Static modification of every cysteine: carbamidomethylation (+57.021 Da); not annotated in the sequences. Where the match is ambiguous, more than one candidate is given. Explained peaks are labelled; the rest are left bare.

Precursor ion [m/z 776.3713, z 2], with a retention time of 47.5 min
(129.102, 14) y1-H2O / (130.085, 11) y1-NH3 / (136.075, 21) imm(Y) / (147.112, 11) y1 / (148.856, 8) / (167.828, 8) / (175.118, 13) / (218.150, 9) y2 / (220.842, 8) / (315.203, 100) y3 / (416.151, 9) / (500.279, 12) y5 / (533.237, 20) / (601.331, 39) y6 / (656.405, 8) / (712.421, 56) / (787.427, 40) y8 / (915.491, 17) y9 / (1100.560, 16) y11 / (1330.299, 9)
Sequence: YGSGSGQQSVTGQPAK (near certain, 99%)
Modifications: none
Formula: C64H102N20O25
Bonds covered: 8 of 15
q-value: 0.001
Protein: MIR domain-containing protein (TRIADDRAFT_32080, B3S9Y2)
Observed mass: 1550.728 Da
Order taken from the database: Y1-S5, G6-Q7, S9-V10, G12-Q13

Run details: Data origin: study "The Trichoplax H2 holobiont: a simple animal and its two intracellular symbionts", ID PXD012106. The sample material stems from Trichoplax sp. H2. Conditions of this sample: material: whole animals. Cleaved with trypsin. Instrument and fragmentation method: Q Exactive, HCD.